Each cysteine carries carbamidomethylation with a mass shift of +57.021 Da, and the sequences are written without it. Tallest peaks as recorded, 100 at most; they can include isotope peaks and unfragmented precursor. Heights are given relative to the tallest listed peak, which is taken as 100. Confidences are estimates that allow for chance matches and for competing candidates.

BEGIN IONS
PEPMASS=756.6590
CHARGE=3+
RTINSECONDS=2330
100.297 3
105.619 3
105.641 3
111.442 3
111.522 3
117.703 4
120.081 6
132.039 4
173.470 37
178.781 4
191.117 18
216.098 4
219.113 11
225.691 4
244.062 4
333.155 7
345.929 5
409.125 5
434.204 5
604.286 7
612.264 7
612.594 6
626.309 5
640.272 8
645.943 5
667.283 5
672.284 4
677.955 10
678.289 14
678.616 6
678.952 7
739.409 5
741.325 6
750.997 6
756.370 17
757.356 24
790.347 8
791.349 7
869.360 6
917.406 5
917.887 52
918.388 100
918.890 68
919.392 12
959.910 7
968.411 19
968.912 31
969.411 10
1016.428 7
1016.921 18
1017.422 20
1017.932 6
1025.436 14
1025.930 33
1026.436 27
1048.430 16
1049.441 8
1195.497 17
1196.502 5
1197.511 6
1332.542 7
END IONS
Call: AFNTPEEFHFEEGEYHER (0.99)
Mods: none
Calculated mass: 2266.9556 Da
Backbone bonds with an ion: 8 of 17
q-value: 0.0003
Species: Schizosaccharomyces japonicus
Residues the ladder does not order: A1-F2, E6-H9, G13-E14, Y15-R18
Labelled peaks: 604.286: y4; 790.347: y6; 1048.430: y8; 1195.497: y9; 869.360: y13²⁺; 917.887: y14²⁺; 968.411: y15²⁺; 645.943: y15³⁺; 1025.436: y16²⁺; 219.113: b2; 333.155: b3; 434.204: b4; 1016.428: y16-H2O²⁺; 1016.921: y16-NH3²⁺; 191.117: a2; 216.098: internal NT; 640.272: internal PEEFH; 120.081: F immonium; 791.349: y6 13C; 918.388: y14²⁺ 13C; 918.890: y14²⁺ 13C2; 919.392: y14²⁺ 13C3; 968.912: y15²⁺ 13C; 969.411: y15²⁺ 13C2; 1017.422: y16-NH3²⁺ 13C; 1017.932: y16-NH3²⁺ 13C2; 1025.930: y16²⁺ 13C; 1026.436: y16²⁺ 13C2; 1049.441: y8 13C; 1196.502: y9 13C; 1197.511: y9 13C2

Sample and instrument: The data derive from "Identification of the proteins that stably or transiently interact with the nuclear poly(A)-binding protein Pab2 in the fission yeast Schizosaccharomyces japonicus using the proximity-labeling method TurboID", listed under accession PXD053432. Organism: Schizosaccharomyces japonicus. Experimental condition: material: vegetative cells; genotype: Pab2-TurboID fusion; treatment: bait: Pab2-TurboID proximity labeling; extract: streptavidin enrichment of biotinylated proteins. Peptides were produced with trypsin as the protease. These are HCD spectra acquired on Orbitrap Fusion.